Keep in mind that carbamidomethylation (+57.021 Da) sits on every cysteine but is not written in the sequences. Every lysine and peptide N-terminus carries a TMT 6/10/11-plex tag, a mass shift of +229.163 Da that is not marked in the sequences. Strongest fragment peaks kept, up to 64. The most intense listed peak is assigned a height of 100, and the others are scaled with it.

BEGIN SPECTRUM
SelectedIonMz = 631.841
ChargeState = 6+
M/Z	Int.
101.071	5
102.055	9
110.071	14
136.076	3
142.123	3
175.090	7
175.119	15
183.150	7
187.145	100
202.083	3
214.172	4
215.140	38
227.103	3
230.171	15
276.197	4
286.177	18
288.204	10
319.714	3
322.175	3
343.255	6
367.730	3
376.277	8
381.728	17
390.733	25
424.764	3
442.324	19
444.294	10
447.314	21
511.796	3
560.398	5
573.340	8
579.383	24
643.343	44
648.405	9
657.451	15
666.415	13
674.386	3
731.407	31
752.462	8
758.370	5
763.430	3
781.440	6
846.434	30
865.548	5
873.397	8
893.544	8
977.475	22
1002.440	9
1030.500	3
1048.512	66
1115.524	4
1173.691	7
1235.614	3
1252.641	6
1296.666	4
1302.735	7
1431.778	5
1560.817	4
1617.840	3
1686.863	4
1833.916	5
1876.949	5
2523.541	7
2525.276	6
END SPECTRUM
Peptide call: TLEENKEEEGSEPPKAETQEGEPIAK
Confidence: 0.90
Mods: only the fixed ones | Chemical formula: C152[13C]16H273N35[15N]4O58 | Calculated mass: 3785.0030 Da | Explained intensity: 16% | Bonds covered: 11 of 25 | Source protein: Peptidyl-prolyl cis-trans isomerase E (PPIE, Q9UNP9) | Location: 109-134 | Species: Homo sapiens | Residues the ladder does not order: T1-E3, E4-K6, S11-E12, P13-E22
Assigned peaks:
y(1): 376.277
y(2): 447.314
y(3): 560.398
y(4): 657.451
b(3): 573.340
b(6): 1173.691
b(7): 1302.735
b(8): 1431.778
b(9): 1560.817
b(10): 1617.840
b(12): 1833.916
b(11)-H2O: 1686.863
imm(Q): 101.071
imm(E): 102.055
intact tag: 230.171

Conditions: The sample is from Homo sapiens. Recorded for this sample: strain: iPSC line with NKX2-1 GFP and SFTPC tdTomato reporters; material: iPSC-derived alveolar epithelial type 2 cells; genotype: doxycycline-inducible KRAS G12D in AAVS1; extract: whole proteome; tmt mix: doxycycline vs vehicle. Protein cleavage by trypsin. The spectra were recorded on Q Exactive HF-X. Fragments with a clear isotope pattern were recalculated as singly charged ions.